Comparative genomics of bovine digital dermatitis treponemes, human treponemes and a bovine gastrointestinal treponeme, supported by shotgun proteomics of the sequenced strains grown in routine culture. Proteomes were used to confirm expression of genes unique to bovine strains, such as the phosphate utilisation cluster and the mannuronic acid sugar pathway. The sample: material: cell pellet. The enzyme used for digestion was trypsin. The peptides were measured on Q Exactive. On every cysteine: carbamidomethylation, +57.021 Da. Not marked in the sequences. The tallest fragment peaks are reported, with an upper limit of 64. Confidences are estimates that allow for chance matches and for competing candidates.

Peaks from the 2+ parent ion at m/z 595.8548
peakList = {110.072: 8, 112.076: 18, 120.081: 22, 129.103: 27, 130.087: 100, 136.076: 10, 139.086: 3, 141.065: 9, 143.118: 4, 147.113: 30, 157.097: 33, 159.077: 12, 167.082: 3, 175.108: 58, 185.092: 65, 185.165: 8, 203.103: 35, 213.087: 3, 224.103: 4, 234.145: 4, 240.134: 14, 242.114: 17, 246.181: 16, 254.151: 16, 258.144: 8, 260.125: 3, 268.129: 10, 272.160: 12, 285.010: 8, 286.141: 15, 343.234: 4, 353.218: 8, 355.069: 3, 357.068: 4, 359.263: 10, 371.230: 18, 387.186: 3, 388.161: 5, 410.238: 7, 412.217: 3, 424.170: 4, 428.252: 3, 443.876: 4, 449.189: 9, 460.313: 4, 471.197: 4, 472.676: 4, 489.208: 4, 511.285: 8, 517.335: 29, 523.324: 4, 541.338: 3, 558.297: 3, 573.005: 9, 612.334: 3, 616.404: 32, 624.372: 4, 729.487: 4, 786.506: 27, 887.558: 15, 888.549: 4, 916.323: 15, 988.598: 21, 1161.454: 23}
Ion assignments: 147.113 y1 +K | 246.181 y2 +V | 359.263 y3 +L | 460.313 y4 +T | 517.335 y5 +G | 616.404 y6 +V | 729.487 y7 +I | 786.506 y8 +G | 887.558 y9 +T | 988.598 y10 +T | 203.103 b2 +TT | 129.103 y1-H2O | 130.087 y1-NH3 | 185.092 b2-H2O | 286.141 b3-H2O | 387.186 b4-H2O | 175.108 a2 | 141.065 internal TG-H2O | 157.097 internal VG | 159.077 internal TG | 240.134 internal VGT-H2O | 242.114 internal TTG-H2O | 254.151 internal TGI-H2O | 258.144 internal VGT | 260.125 internal TTG | 272.160 internal TGI | 371.230 internal TGIV
Rank 1: TTTTGIVGTLVK (confident, 99%)
Precursor mass error: +2.7 ppm | Explained intensity: 72% | Bond coverage: 10 of 11 | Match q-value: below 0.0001 | Protein match: UDP-N-acetylmuramate--L-alanine ligase (murC, A0AAE6M749) | Position in protein: 127-138 | Order taken from the database: none